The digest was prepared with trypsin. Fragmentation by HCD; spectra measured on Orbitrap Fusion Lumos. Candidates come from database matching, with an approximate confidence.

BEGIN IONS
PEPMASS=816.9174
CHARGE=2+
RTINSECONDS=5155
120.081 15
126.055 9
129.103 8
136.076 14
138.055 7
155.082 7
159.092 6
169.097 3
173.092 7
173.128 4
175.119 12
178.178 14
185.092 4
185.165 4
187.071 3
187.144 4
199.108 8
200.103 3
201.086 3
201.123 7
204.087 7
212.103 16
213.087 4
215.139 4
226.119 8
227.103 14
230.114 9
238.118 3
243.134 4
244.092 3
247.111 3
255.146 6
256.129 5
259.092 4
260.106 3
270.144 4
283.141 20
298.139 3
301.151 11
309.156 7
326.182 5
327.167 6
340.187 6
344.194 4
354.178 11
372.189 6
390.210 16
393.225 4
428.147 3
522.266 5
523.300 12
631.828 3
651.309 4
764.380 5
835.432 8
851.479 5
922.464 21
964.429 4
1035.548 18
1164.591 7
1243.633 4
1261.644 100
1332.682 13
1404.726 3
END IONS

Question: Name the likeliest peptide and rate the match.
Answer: {"GATAAPELSALEEAFR": "very high"}

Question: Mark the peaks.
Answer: y11 (1261.64); y8 (922.46); b4-H2O (283.14); y9 (1035.55); b3-H2O (212.10); imm(F) (120.08); int(PE) (227.10); y12 (1332.68); y1 (175.12); b4 (301.15); b5-H2O (354.18); b3 (230.11); int(PE-CO) (199.11); y7 (835.43); y10 (1164.59); int(AT-H2O) (155.08); int(AT) (173.09); int(LS) (201.12); b5 (372.19); int(PEL) (340.19); y4 (522.27); int(LS-CO) (173.13); int(EL) (243.13); y5 (651.31); int(EL-CO) (215.14); y3 (393.23); a5 (344.19); y11-H2O (1243.63); int(EE) (259.09); int(APE) (298.14); int(AP) (169.10); int(EA) (201.09)

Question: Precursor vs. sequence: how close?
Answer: Calculated m/z: 816.9150; error: +2.9 ppm.

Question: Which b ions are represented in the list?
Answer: b3, b4 and b5.

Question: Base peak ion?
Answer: At m/z 1261.644: y11, corresponding to the last 11 residues (PELSALEEAFR), charge 1+.